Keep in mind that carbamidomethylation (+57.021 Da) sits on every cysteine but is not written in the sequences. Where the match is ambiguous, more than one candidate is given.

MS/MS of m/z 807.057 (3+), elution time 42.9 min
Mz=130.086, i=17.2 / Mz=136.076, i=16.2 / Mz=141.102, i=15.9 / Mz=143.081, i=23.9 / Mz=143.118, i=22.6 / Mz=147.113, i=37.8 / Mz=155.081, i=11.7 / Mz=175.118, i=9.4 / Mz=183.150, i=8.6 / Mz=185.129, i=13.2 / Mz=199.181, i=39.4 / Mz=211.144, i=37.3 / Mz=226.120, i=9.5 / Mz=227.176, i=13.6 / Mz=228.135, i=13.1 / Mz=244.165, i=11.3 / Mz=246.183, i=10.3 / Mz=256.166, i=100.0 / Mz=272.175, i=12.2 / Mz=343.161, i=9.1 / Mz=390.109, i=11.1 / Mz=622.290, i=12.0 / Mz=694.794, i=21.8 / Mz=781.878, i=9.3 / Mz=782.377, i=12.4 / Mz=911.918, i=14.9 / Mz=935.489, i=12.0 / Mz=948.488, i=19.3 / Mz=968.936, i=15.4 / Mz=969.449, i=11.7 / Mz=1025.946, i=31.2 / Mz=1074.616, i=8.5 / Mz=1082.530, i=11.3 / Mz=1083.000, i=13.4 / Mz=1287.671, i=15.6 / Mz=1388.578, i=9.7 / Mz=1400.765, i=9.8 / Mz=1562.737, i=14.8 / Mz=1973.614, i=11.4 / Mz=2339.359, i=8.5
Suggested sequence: AALLNDCVCDGLERPICESVK, 0.90
Share of listed intensity explained: 63% | Cleavages seen: 9 of 20 | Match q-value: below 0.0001 | Stretches of unproven order: D6-V8, C9-D10, G11-I16, C17-S19
Fragment annotation: b3 = 256.166, int LL-CO = 199.181, y1 = 147.113, int PI = 211.144, y17++ = 1025.946, b2 = 143.081, y1-NH3 = 130.086, y11 = 1287.671, y16++ = 968.936, y13 = 1562.737, int LL = 227.176, int AL = 185.129, int LN = 228.135, y13++ 13C = 782.377, y5 = 622.290, int NDC = 390.109, y2 = 246.183, y13++ = 781.878, int LND = 343.161, int PI-CO = 183.150

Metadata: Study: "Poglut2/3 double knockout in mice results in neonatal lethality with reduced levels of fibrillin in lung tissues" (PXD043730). The specimen is from Mus musculus. Enzymatic digestion was performed using trypsin. Spectra from Q Exactive, fragmentation method HCD.